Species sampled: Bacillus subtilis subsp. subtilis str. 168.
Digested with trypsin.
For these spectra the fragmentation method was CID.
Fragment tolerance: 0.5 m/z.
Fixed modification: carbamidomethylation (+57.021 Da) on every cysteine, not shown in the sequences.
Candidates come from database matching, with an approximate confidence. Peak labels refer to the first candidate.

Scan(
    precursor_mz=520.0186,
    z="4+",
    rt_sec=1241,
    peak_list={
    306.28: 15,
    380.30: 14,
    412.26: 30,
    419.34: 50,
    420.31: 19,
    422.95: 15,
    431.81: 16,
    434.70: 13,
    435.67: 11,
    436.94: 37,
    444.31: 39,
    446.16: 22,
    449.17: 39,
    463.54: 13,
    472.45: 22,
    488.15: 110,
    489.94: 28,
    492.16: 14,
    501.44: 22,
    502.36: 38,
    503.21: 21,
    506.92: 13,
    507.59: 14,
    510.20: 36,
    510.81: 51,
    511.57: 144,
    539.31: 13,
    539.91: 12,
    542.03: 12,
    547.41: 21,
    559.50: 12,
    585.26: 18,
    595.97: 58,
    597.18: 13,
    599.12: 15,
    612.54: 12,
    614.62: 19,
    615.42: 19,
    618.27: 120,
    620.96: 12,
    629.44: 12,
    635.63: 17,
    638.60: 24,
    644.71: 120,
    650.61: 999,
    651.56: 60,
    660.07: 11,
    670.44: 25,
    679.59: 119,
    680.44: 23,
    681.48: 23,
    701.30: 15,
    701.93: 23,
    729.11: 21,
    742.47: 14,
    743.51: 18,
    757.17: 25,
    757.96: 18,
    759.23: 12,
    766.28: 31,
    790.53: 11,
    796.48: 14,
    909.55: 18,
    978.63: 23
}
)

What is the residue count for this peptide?
The peptide has 18 residues.

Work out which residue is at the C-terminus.
Arginine [R].

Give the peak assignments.
419.34 [y3 +IMR], 547.41 [y4 +K], 978.63 [y8], 489.94 [y8++], 595.97 [y10++ +LV], 618.27 [y16+++], 650.61 [y17+++ +P], 444.31 [b8++], 420.31 [y3 iso1]

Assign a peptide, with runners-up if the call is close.
KPGMSRDDLVSTNEKIMR
Confidence: very strong

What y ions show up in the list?
y3, y4, y8, y10, y16 and y17.

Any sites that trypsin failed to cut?
Yes: after R6 and K15 (2 in all).